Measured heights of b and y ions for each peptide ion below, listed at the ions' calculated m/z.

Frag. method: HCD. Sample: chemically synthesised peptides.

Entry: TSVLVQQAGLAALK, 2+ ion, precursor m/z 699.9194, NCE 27
```text
147.113 ... 9 y1
189.087 ... 10 b2
260.197 ... 10 y2
288.155 ... 46 b3
331.234 ... 12 y3
401.239 ... 49 b4
402.271 ... 12 y4
450.269 ... 7 y9^2
499.803 ... 6 y10^2
500.308 ... 18 b5
515.355 ... 4 y5
556.345 ... 10 y11^2
572.377 ... 24 y6
605.880 ... 10 y12^2
628.366 ... 4 b6
643.414 ... 36 y7
649.396 ... 1 y13^2
756.425 ... 4 b7
771.472 ... 39 y8
827.462 ... 3 b8
899.531 ... 100 y9
997.568 ... 1 b10
998.599 ... 86 y10
1068.605 ... 3 b11
1111.683 ... 45 y11
1139.642 ... 3 b12
1210.752 ... 5 y12
```

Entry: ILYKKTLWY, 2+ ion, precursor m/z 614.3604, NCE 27
```text
182.081 ... 22 y1
227.175 ... 70 b2
368.160 ... 27 y2
390.239 ... 5 b3
419.745 ... 3 y6^2
501.276 ... 60 y7^2
518.334 ... 2 b4
523.823 ... 24 b8^2
557.818 ... 77 y8^2
582.292 ... 1 y4
646.429 ... 5 b5
710.387 ... 23 y5
747.476 ... 14 b6
838.482 ... 37 y6
860.560 ... 23 b7
1001.545 ... 100 y7
1046.640 ... 8 b8
1114.630 ... 13 y8
```

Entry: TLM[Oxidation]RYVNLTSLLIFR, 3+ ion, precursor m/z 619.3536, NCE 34
```text
175.119 ... 31 y1
215.139 ... 18 b2
322.187 ... 17 y2
341.173 ... 5 b5^2
390.707 ... 5 b6^2
435.271 ... 44 y3
447.729 ... 17 b7^2
504.271 ... 12 b8^2
518.276 ... 5 b4
548.355 ... 70 y4
661.440 ... 40 y5
681.339 ... 11 b5
748.472 ... 100 y6
780.407 ... 22 b6
821.461 ... 20 y13^2
849.519 ... 69 y7
894.450 ... 50 b7
962.603 ... 15 y8
1007.534 ... 12 b8
1076.646 ... 9 y9
1108.582 ... 4 b9
```

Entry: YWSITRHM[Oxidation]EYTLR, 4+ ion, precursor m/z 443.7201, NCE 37
```text
175.119 ... 100 y1
288.203 ... 26 y2
341.182 ... 4 y5^2
350.150 ... 7 b2
389.251 ... 38 y3
404.211 ... 4 b6^2
552.314 ... 46 y4
611.803 ... 26 y9^2
668.346 ... 18 y10^2
681.357 ... 34 y5
711.862 ... 20 y11^2
807.415 ... 8 b6
```

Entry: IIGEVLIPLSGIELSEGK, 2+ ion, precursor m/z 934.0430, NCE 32
```text
147.113 ... 1 y1
204.134 ... 3 y2
227.175 ... 17 b2
284.197 ... 7 b3
333.177 ... 2 y3
413.239 ... 16 b4
420.209 ... 6 y4
512.308 ... 47 b5
533.293 ... 8 y5
565.309 ... 2 y11^2
625.392 ... 26 b6
662.336 ... 9 y6
738.476 ... 2 b7
775.420 ... 2 y7
832.441 ... 6 y8
919.473 ... 9 y9
1032.557 ... 2 y10
1129.610 ... 100 y11
1242.694 ... 13 y12
1355.778 ... 10 y13
1454.846 ... 4 y14
1640.911 ... 3 y16
```

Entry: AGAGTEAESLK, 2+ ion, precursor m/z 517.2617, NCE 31
```text
129.066 ... 55 b2
147.113 ... 37 y1
200.103 ... 30 b3
257.124 ... 9 b4
260.197 ... 5 y2
347.229 ... 18 y3
417.714 ... 6 y8^2
453.232 ... 6 y9^2
476.271 ... 12 y4
481.743 ... 4 y10^2
547.309 ... 39 y5
676.351 ... 58 y6
834.420 ... 100 y8
905.457 ... 24 y9
962.479 ... 19 y10
```

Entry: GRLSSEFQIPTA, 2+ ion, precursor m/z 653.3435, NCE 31
```text
191.103 ... 15 y2
288.155 ... 100 y3
315.664 ... 1 b6^2
327.214 ... 1 b3
389.198 ... 4 b7^2
401.239 ... 4 y4
414.246 ... 1 b4
453.227 ... 4 b8^2
501.278 ... 1 b5
509.769 ... 1 b9^2
558.296 ... 1 b10^2
630.321 ... 17 b6
777.389 ... 11 b7
905.448 ... 69 b8
1018.532 ... 93 b9
```

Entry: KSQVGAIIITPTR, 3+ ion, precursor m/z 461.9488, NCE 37
```text
175.119 ... 30 y1
187.113 ... 10 y3^2
216.134 ... 6 b2
250.645 ... 2 b5^2
276.167 ... 9 y2
344.193 ... 9 b3
373.219 ... 68 y3
443.261 ... 5 b4
474.267 ... 80 y4
500.283 ... 7 b5
571.320 ... 47 b6
587.351 ... 100 y5
684.404 ... 56 b7
700.435 ... 30 y6
797.488 ... 19 b8
```

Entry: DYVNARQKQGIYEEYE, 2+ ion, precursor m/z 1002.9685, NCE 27
```text
148.060 ... 11 y1
279.098 ... 48 b2
311.124 ... 30 y2
378.166 ... 20 b3
440.166 ... 13 y3
492.209 ... 4 b4
563.246 ... 5 b5
569.209 ... 7 y4
637.336 ... 9 b11^2
718.868 ... 12 b12^2
719.347 ... 33 b6
732.272 ... 26 y5
757.368 ... 8 y12^2
783.389 ... 47 b13^2
814.389 ... 15 y13^2
847.406 ... 25 b7
847.910 ... 100 b14^2
863.923 ... 21 y14^2
902.378 ... 8 y7
929.442 ... 77 b15^2
945.455 ... 77 y15^2
975.501 ... 40 b8
1030.436 ... 12 y8
1103.559 ... 37 b9
1160.581 ... 6 b10
1273.665 ... 41 b11
1436.728 ... 12 b12
```

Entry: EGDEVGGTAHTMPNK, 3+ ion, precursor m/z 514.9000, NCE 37
```text
147.113 ... 38 y1
187.071 ... 10 b2
261.156 ... 26 y2
302.098 ... 18 b3
358.208 ... 100 y3
364.181 ... 22 y6^2
399.700 ... 12 y7^2
431.141 ... 3 b4
450.224 ... 8 y8^2
478.735 ... 13 y9^2
489.249 ... 26 y4
507.245 ... 85 y10^2
556.779 ... 14 y11^2
590.297 ... 32 y5
727.356 ... 32 y6
798.393 ... 14 y7
899.440 ... 5 y8
956.462 ... 6 y9
1013.483 ... 23 y10
```